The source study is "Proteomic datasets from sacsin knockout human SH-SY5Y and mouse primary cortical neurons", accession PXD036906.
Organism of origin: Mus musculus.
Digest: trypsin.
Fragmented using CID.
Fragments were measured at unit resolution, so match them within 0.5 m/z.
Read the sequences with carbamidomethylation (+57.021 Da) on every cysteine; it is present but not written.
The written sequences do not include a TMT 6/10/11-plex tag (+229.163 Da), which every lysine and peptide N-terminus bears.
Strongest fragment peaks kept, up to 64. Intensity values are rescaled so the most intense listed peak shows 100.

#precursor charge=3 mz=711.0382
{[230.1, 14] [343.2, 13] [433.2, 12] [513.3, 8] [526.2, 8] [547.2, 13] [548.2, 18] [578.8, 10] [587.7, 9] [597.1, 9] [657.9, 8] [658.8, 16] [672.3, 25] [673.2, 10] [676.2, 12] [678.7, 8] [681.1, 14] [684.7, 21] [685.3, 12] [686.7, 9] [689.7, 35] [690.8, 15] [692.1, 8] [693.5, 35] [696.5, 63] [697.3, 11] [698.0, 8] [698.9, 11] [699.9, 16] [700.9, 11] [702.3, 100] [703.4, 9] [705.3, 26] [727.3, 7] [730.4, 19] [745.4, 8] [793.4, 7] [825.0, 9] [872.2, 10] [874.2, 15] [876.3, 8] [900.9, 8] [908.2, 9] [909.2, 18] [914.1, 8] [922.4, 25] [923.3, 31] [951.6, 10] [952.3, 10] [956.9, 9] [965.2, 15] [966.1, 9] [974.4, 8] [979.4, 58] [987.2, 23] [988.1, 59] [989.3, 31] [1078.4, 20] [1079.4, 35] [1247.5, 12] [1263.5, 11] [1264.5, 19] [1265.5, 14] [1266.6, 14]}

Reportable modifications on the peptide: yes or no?
No, there is none to report.

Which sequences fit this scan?
GPYPTMYTYRPWTIR
Confidence in the match: very strong, 99%

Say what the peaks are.
672.3 -> y5+, 693.5 -> y10++, 923.3 -> y14++, 547.2 -> b3+, 745.4 -> b5+, 876.3 -> b6+, 730.4 -> b10++, 872.2 -> b12++, 979.4 -> b14++, 727.3 -> b5-H2O+, 705.3 -> parent-H2O+++, 673.2 -> y5+ isotope